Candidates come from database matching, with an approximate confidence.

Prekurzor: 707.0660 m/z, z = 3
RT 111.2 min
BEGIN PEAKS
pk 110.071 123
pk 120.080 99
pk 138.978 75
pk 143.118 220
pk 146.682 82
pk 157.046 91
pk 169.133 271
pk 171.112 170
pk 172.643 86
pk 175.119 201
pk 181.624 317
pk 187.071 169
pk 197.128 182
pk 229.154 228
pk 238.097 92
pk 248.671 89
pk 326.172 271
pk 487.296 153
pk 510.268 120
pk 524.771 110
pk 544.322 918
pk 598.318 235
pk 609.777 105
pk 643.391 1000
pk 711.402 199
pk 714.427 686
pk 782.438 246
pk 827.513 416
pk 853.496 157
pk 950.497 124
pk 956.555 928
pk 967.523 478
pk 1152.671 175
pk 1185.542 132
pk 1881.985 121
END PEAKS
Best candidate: AVGEQLIAANPVELAVGNVVR
Conf.: near certain
Other possibilities: none in contention
Modified residues: none | Molecular formula: C93H159N27O29 | Theoretical neutral mass: 2118.1797 Da | Error: -1.7 ppm | Backbone bonds with an ion: 12 of 20 | Observed mass: 2118.176 Da
Marked peaks:
- 143.118: a2
- 169.133: int. PV-28
- 171.112: b2
- 175.119: y1
- 187.071: int. GE
- 197.128: int. PV
- 326.172: int. PVE
- 487.296: y4
- 544.322: y5
- 598.318: b6
- 643.391: y6
- 711.402: b7
- 714.427: y7
- 782.438: b8
- 827.513: y8
- 950.497: b10-17
- 956.555: y9
- 967.523: b10
- 1152.671: y11

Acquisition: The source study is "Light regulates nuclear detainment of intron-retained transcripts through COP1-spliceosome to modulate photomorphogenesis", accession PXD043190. This one is from Arabidopsis thaliana. The proteins had been digested by trypsin. Instrument = Orbitrap Fusion; fragmentation = HCD.